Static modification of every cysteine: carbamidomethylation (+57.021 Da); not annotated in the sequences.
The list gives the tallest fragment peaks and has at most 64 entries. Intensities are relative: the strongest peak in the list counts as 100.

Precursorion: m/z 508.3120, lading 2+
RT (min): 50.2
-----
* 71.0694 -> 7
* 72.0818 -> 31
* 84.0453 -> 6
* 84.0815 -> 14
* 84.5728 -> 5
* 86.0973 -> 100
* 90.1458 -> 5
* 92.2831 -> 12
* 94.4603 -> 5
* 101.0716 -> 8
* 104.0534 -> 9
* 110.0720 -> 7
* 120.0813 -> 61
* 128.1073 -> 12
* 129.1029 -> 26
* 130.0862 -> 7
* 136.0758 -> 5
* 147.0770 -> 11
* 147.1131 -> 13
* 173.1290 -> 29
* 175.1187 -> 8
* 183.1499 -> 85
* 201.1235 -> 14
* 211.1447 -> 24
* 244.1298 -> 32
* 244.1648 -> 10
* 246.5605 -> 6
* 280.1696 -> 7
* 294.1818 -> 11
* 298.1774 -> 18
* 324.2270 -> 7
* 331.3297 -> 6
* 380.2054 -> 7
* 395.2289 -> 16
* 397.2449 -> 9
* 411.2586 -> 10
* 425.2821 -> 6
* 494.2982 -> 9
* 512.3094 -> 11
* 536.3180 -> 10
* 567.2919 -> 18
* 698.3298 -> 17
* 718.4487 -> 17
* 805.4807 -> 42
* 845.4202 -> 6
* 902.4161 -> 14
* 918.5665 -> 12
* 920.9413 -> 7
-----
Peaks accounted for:
147.1131,y1 +K
294.1818,y2 +F
718.4487,y6
805.4807,y7 +S
918.5665,y8 +I
211.1447,b2 +PI
298.1774,b3 +S
395.2289,b4 +P
129.1029,y1-18
130.0862,y1-17
280.1696,b3-18
183.1499,a2
173.1290,int. IS-28
201.1235,int. IS
324.2270,int. PIL
411.2586,int. ISPI
84.0815,immonium K-17
86.0973,immonium L/I
120.0813,immonium F
Proposed peptides: {"PISPILTFK": "99%"}
Elemental formula: C50H82N10O12; Calculated monoisotopic mass: 1014.6114 Da; Precursor error: -1.9 ppm; Matched intensity: 63%; Protein match: RRM domain-containing protein (FUG_LOCUS257876, A0A4E9DWL7); Position in protein: 2-10; Taxon: Gibberella zeae; Precursor neutral mass: 1014.609 Da

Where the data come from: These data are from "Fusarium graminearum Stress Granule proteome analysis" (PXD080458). This one is from Fusarium graminearum. Recorded for this sample: extract: stress granule-enriched fraction. Proteolysis: trypsin. Source instrument: Q Exactive.